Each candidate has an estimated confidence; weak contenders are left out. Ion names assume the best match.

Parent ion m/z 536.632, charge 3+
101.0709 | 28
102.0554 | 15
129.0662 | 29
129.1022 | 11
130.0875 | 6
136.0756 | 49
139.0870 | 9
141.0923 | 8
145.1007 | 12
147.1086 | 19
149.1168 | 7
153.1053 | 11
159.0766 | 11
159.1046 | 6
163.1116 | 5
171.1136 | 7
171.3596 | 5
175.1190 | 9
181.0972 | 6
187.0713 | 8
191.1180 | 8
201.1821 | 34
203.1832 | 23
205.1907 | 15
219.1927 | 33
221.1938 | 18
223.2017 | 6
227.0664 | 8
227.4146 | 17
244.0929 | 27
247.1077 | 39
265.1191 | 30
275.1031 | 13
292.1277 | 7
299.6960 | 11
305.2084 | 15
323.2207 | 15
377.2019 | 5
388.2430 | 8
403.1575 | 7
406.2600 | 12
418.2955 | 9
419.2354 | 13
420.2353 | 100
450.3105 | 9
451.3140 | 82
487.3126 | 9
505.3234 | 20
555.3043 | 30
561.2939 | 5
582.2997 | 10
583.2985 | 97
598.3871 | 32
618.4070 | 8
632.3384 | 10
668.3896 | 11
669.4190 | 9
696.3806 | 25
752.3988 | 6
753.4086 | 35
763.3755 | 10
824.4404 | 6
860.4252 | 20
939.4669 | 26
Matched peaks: 451.3140 (y1), 598.3871 (y2), 299.6960 (y2++), 669.4190 (y3), 420.2353 (b1), 583.2985 (b2), 696.3806 (b3), 753.4086 (b4), 824.4404 (b5), 939.4669 (b6), 419.2354 (y5-H2O++), 555.3043 (a2), 668.3896 (a3), 101.0709 (internal GA-CO), 129.0662 (internal GA), 159.0766 (internal AD-CO), 171.1136 (internal LG), 187.0713 (internal AD), 244.0929 (internal GAD), 136.0756 (Y immonium), 305.2084 (cleaved tag)
Best match: (+304.21)-DYLGADAFK(+304.21) (99%)
Formula: C60[13C]14H114N16[15N]2O21 | Calculated monoisotopic mass: 1606.8816 Da | Intensity explained: 55% | Bonds covered: 8 of 8 | Organism: Capra hircus | Measured neutral mass: 1606.874 Da

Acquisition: Origin (species): Capra hircus. Sample conditions: strain: Anhui white goat; material: ovary; itraq mix: prepubertal and pubertal ovaries. The sample was digested using trypsin. Run on Q Exactive HF.